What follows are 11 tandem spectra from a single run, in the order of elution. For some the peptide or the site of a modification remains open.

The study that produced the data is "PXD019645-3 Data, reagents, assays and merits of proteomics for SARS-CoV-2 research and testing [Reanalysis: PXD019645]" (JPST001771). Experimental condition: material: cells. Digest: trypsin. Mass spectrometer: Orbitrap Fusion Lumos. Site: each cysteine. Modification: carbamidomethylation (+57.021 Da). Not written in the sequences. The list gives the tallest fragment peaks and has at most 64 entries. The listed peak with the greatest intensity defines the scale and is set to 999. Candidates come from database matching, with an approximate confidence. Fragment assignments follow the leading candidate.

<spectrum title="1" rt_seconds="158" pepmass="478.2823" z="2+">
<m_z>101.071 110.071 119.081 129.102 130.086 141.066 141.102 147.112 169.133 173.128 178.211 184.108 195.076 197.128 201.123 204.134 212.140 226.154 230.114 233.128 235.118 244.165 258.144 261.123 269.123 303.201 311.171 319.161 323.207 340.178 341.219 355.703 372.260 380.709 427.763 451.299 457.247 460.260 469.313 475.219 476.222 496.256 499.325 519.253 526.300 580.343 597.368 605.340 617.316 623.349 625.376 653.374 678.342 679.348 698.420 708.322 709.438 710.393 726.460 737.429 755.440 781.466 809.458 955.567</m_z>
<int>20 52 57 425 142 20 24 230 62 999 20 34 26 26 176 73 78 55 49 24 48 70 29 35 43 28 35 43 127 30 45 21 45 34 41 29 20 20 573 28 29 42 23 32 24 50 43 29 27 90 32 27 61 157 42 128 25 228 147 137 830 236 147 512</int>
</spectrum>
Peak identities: y1 (147.112), y3 (372.260), y4 (469.313), y5 (597.368), y6 (698.420), y7 (755.440), b2 (201.123), b3 (258.144), b8 (809.458), y1-H2O (129.102), y1-NH3 (130.086), y4-H2O (451.299), y5-NH3 (580.343), y7-H2O (737.429), a2 (173.128), internal-PK (226.154), internal-TQ (230.114), internal-PPK (323.207), imm Q (101.071)
Best candidate: SLGTQPPKK
Confidence: high, 98%
Chemical formula: C42H74N12O13
Explained intensity: 59%

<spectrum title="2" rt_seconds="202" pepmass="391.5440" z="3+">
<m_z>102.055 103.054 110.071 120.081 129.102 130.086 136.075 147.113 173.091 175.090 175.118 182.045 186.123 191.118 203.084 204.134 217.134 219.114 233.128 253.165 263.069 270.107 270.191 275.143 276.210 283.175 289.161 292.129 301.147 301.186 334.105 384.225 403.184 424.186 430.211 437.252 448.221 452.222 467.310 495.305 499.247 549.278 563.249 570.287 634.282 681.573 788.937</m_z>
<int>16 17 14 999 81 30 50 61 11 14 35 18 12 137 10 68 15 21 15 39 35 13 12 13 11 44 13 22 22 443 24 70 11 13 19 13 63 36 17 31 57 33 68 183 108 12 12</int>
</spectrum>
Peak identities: y1 (175.118), y2 (289.161), y3 (452.222), y4 (549.278), y4^2+ (275.143), b2 (270.191), b5 (495.305), b2-NH3 (253.165), a5 (467.310), imm E (102.055), imm Y (136.075)
Best candidate: LRPAGEPYNR
Confidence: fairly high, 90%
Chemical formula: C51H81N17O15
Explained intensity: 10%

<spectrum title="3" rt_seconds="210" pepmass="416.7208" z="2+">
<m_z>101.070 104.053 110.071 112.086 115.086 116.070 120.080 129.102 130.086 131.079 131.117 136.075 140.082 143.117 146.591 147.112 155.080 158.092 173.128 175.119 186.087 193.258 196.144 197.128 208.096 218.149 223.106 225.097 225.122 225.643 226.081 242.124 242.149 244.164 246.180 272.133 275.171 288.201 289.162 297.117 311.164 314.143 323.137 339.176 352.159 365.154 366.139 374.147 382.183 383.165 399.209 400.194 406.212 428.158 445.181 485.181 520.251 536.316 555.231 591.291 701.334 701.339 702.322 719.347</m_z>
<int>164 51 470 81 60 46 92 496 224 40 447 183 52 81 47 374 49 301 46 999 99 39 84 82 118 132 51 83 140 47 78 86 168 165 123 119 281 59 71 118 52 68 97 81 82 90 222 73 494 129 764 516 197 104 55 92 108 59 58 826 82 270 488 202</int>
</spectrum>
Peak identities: y1 (147.112), y2 (218.149), y3 (275.171), y4 (406.212), y5 (520.251), y6 (591.291), y7 (719.347), b2 (242.149), y1-H2O (129.102), y1-NH3 (130.086), y7-NH3 (702.322), b2-NH3 (225.122), internal-QAN (314.143), internal-ANMG (374.147), imm Q (101.070), imm M (104.053)
Best candidate: LQANMGAK
Confidence: high, 99%
Chemical formula: C34H61N11O11S
Explained intensity: 34%

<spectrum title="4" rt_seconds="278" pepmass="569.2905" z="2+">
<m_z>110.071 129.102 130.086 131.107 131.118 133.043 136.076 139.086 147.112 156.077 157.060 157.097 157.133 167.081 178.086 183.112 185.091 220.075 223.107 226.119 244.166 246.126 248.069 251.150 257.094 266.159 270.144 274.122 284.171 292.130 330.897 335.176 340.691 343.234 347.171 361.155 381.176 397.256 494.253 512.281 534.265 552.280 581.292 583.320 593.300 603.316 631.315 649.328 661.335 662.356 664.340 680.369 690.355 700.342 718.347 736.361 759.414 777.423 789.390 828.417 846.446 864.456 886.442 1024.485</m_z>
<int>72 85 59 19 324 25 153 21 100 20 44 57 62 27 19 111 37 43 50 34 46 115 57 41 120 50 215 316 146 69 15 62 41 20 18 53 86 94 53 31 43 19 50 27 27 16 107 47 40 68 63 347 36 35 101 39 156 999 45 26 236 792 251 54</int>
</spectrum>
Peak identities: y1 (147.112), y2 (284.171), y3 (397.256), y4 (512.281), y5 (583.320), y6 (680.369), y6^2+ (340.691), y7 (777.423), y8 (864.456), y9 (1024.485), b2 (274.122), b3 (361.155), y1-H2O (129.102), y1-NH3 (130.086), y2-H2O (266.159), y6-H2O (662.356), y7-H2O (759.414), y8-H2O (846.446), a2 (246.126), internal-SP-CO (157.097), internal-SP-H2O (167.081), internal-SP (185.091), internal-CS-CO (220.075), internal-CS (248.069), internal-LH (251.150), internal-PPAD (381.176), internal-PADLH (534.265), internal-PPADLH (631.315), imm H (110.071), imm C(cam) (133.043)
Best candidate: LCSPPADLHK
Confidence: high, 99%
Chemical formula: C49H80N14O15S
Explained intensity: 66%

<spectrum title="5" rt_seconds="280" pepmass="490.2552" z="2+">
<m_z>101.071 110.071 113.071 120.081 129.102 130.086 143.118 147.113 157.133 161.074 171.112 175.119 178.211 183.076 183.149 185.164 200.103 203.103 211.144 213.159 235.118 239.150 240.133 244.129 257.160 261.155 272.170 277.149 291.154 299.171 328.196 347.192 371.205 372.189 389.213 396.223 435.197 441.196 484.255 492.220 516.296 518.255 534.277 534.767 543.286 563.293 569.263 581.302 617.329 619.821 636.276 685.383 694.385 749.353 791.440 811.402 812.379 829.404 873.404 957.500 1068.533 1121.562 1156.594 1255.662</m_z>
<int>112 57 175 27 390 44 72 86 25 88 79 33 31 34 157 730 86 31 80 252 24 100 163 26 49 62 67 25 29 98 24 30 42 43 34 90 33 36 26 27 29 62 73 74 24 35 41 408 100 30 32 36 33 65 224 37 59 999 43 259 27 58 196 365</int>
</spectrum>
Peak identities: y1 (147.113), y3 (347.192), y4 (484.255), y5 (581.302), y5^2+ (291.154), y6 (694.385), y7 (791.440), y7^2+ (396.223), y1-H2O (129.102), y1-NH3 (130.086), y5-H2O (563.293), a2 (161.074), imm H (110.071)
Best candidate: GMPLPHAEK
Confidence: high, 99%
Chemical formula: C43H70N12O12S
Explained intensity: 22%

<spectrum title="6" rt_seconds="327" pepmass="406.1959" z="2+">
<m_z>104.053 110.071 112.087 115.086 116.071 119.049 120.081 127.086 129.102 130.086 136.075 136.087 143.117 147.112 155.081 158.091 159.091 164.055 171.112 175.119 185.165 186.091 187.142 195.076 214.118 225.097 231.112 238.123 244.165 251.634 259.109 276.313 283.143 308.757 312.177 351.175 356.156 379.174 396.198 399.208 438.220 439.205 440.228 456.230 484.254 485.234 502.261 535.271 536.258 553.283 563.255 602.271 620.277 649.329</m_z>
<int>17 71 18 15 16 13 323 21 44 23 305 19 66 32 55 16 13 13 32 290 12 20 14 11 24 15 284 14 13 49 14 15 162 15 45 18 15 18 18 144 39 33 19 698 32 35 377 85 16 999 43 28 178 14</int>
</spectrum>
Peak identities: y1 (175.119), y2 (312.177), y3 (399.208), y4 (456.230), y5 (553.283), b2 (259.109), b3 (356.156), y1-NH3 (158.091), y4-H2O (438.220), y4-NH3 (439.205), y5-H2O (535.271), y5-NH3 (536.258), a2 (231.112), internal-PG-CO (127.086), internal-PG (155.081), internal-SH (225.097), internal-PGSH (379.174), imm H (110.071), imm R-NH3 (112.087), imm F (120.081)
Best candidate: [Gln->pyro-Glu]-QFPGSHR
Confidence: high, 99%
Chemical formula: C36H50N12O10
Explained intensity: 65%

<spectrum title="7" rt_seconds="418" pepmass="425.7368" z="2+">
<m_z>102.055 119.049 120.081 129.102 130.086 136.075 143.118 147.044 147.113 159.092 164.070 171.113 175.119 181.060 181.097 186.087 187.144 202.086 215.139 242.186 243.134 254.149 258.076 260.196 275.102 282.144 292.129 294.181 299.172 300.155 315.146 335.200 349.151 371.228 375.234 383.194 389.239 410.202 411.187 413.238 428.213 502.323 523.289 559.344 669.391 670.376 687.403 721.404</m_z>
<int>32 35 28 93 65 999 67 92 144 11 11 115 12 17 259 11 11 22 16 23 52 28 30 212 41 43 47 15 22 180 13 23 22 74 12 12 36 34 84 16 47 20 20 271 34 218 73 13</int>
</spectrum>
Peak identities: y1 (147.113), y2 (260.196), y3 (389.239), y4 (502.323), y5 (559.344), y6 (687.403), b2 (292.129), b3 (349.151), y1-H2O (129.102), y1-NH3 (130.086), y2-H2O (242.186), y3-H2O (371.228), y6-H2O (669.391), y6-NH3 (670.376), y6-H2O^2+ (335.200), b2-NH3 (275.102), internal-GL-CO (143.118), internal-GL (171.113), internal-QG (186.087), internal-LE-CO (215.139), internal-LE (243.134), internal-GLE-H2O (282.144), internal-QGL (299.172), internal-GLE (300.155), internal-GLEI (413.238), internal-QGLE (428.213), imm E (102.055), imm Y (136.075)
Best candidate: YQGLEIK
Confidence: high, 99%
Chemical formula: C39H63N9O12
Explained intensity: 80%

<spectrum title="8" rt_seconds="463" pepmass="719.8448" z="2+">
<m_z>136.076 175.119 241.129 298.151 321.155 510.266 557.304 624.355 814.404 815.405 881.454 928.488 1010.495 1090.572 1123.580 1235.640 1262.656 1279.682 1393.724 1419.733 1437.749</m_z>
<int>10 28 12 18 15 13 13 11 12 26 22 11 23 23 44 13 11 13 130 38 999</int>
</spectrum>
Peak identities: y1 (175.119), y10 (1090.572)
Best candidate: CTSPSTELSITSR
Confidence: low, 60%

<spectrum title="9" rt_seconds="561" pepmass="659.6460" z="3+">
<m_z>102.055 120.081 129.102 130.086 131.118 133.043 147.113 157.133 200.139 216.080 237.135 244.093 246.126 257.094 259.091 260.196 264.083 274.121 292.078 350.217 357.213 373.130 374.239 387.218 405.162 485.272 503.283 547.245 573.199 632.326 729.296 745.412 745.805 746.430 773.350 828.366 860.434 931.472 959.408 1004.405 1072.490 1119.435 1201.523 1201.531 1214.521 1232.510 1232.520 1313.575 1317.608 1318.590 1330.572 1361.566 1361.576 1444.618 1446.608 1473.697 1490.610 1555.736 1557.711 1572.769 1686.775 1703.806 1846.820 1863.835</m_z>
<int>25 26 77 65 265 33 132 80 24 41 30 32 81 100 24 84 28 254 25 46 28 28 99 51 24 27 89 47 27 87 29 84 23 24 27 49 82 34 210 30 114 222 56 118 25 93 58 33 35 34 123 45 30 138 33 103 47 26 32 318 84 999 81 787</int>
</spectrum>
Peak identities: y1 (147.113), y2 (260.196), y3 (374.239), y4 (503.283), y5 (632.326), y6 (745.412), y7 (860.434), y8 (931.472), y11 (1317.608), y12 (1473.697), y13 (1572.769), y14 (1703.806), y15 (1863.835), b2 (274.121), b3 (405.162), b10 (1232.520), y1-H2O (129.102), y1-NH3 (130.086), y3-NH3 (357.213), y4-H2O (485.272), y13-NH3 (1555.736), y14-NH3 (1686.775), y15-NH3 (1846.820), b10-H2O (1214.521), a2 (246.126), internal-EN (244.093), internal-EE (259.091), internal-CM-CO (264.083), internal-CM (292.078), internal-MVR (387.218), internal-CMVR (547.245), internal-PCEAD (573.199), imm E (102.055), imm C(cam) (133.043)
Best candidate: LCMVRPCEADLEENIK
Confidence: high, 99%
Chemical formula: C81H137N23O28S3
Explained intensity: 65%

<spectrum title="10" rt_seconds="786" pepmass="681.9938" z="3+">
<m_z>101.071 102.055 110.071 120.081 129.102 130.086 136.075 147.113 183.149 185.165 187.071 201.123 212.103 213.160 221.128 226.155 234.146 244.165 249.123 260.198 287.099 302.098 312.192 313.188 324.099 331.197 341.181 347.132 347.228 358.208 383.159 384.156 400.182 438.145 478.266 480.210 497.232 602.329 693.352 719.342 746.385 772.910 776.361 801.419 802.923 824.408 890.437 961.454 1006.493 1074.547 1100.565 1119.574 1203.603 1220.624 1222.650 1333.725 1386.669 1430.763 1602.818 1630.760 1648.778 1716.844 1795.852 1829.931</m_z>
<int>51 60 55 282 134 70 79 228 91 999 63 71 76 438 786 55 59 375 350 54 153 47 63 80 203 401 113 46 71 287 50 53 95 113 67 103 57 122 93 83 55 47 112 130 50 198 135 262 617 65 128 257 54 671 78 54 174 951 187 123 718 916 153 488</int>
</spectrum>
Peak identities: y1 (147.113), y2 (260.198), y3 (347.228), y4 (478.266), y7 (824.408), y8 (961.454), y9 (1074.547), y12^2+ (719.342), y13^2+ (776.361), y14 (1648.778), y15 (1795.852), b2 (249.123), y1-H2O (129.102), y1-NH3 (130.086), y10-H2O (1203.603), y14-H2O (1630.760), a2 (221.128), imm E (102.055), imm H (110.071), imm F (120.081)
Best candidate: TFFPNSEFLHSCVMSLK
Confidence: high, 99%
Chemical formula: C93H138N22O26S2
Explained intensity: 30%

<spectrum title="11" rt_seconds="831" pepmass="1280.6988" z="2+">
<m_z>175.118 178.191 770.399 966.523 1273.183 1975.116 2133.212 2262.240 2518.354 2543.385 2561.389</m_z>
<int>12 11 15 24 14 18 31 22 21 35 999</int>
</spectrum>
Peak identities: y1 (175.118), y6 (770.399), y8 (966.523)
Best candidate: GLEEASPLVTSIALGRPVPQPLCR
Confidence: low, 60%